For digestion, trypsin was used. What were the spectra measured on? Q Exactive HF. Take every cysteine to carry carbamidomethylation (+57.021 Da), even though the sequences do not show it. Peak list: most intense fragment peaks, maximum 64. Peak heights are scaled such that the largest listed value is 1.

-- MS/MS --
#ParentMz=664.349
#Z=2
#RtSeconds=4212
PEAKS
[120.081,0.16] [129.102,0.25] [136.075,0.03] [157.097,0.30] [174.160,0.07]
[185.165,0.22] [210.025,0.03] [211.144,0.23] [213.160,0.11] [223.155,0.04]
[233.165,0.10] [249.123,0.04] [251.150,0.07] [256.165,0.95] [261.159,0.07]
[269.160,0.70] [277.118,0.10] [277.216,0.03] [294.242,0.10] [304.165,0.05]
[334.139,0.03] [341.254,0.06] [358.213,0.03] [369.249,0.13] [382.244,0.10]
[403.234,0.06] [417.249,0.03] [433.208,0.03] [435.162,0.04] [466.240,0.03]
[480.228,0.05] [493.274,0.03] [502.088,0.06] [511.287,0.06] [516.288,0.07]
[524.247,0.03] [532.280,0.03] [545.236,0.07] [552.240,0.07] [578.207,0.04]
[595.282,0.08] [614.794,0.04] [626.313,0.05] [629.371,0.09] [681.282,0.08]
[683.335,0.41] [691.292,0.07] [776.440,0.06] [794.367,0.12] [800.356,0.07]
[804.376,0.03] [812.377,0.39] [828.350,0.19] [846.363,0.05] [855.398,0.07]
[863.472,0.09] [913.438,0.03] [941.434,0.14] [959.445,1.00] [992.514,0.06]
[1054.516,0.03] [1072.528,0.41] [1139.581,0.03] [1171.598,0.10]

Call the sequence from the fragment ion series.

Precursor at m/z 664.349 and 2+, hence neutral mass 1326.683 Da.

y series, read from the C-terminus, starting from water plus a proton (19.018):
y2 269.160: +250.142 = perhaps H + L/I (order unknown)
y3 382.244: +113.084 = L/I
y4 511.287: +129.043 = E
y5 626.313: +115.026 = D
y6 683.335: +57.022 = G
y7 812.377: +129.042 = E
y8 959.445: +147.068 = F
y9 1072.528: +113.083 = L/I
y10 1171.598: +99.070 = V
Gap from the last y ion to MH+: 156.09 = perhaps R, or G + V (order unknown)

b ions in order from the N-terminus, measured from a proton (1.007):
b(n) 157.097: +156.090 = perhaps R, or G + V (order unknown)
b(n) 256.165: +99.068 = V
b(n) 369.249: +113.084 = L/I

That gives [gap 156.090]VLFEGDEL[gap 250.142]; these steps do not settle the rest. Any L could be I.

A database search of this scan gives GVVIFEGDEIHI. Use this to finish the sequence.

156.090 Da is GV, whose residues add up to 156.090.
250.142 Da is HI, whose residues add up to 250.143.
The peptide's calculated mass is 1326.682 Da.

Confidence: 99%
Assignments:
  269.160 y2
  382.244 y3
  511.287 y4
  626.313 y5
  683.335 y6
  812.377 y7
  959.445 y8
  480.228 y8 2+
  1072.528 y9
  1171.598 y10
  157.097 b2
  256.165 b3
  369.249 b4
  251.150 y2-H2O
  493.274 y4-H2O
  794.367 y7-H2O
  941.434 y8-H2O
  1054.516 y9-H2O
  129.102 a2
  341.254 a4
  185.165 int VI-CO
  213.160 int VI
  233.165 int IF-CO
  249.123 int FE-CO
  261.159 int IF
  277.118 int FE
  334.139 int FEG
  120.081 imm F